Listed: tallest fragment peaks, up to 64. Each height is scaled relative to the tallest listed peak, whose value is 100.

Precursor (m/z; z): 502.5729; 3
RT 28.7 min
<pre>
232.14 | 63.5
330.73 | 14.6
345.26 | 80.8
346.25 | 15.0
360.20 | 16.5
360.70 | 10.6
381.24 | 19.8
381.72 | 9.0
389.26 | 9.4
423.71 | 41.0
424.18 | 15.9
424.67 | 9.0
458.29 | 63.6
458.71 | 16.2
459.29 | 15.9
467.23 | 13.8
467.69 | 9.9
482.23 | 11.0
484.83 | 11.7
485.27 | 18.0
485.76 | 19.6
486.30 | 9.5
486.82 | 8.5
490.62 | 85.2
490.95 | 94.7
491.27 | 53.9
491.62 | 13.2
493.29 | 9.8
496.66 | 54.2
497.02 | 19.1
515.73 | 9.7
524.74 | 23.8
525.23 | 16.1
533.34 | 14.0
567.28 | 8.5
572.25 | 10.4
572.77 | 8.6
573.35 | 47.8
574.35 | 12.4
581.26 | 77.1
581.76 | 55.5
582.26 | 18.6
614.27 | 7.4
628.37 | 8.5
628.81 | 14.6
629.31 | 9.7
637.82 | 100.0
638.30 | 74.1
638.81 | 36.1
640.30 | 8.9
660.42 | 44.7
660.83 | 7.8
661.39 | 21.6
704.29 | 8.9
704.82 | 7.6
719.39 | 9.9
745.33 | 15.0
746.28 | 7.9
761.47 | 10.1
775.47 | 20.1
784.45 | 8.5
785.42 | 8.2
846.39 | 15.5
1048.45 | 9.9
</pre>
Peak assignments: {"y(2) +GR": 232.14, "y(3) +L": 345.26, "y(4) +L": 458.29, "y(5) +D": 573.35, "y(6) +S": 660.42, "y(6)^2+": 330.73, "y(7) +T": 761.47, "y(7)^2+": 381.24, "b(4)": 485.27, "b(5) +E": 614.27, "b(6) +M": 745.33, "b(7) +T": 846.39, "b(7)^2+": 423.71, "b(9) +SD": 1048.45, "b(9)^2+": 524.74, "b(10)^2+ +L": 581.26, "b(11)^2+ +L": 637.82, "b(9)-H2O^2+": 515.73, "b(10)-H2O^2+": 572.25, "b(11)-H2O^2+": 628.81, "b(8)^2+ or b(4)-H2O": 467.23, "p-H2O^3+": 496.66, "y(5) 13C": 574.35, "b(6) 13C": 746.28}
Peptide call: AHFEEMTSDLLGR
Chance of being right: 0.99
Other contenders: none in contention
Modifications: none; Chemical formula: C64H100N18O22S; Calculated mass: 1504.6980 Da; Share of listed intensity explained: 49%; Bonds covered: 8 of 12; Protein match: Chaperone protein DnaK (dnaK, B7GT47); Protein's organism: Bifidobacterium longum; Residues the ladder does not order: A1-E4, G12-R13

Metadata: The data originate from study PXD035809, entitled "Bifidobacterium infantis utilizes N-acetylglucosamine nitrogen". The study covers Bifidobacterium longum subsp. infantis and Bifidobacterium longum subsp. infantis ATCC 15697 = JCM 1222 = DSM 20088. Proteins were digested with trypsin. Instrument = Orbitrap Fusion. Low-resolution MS/MS; allow 0.5 m/z on fragment masses.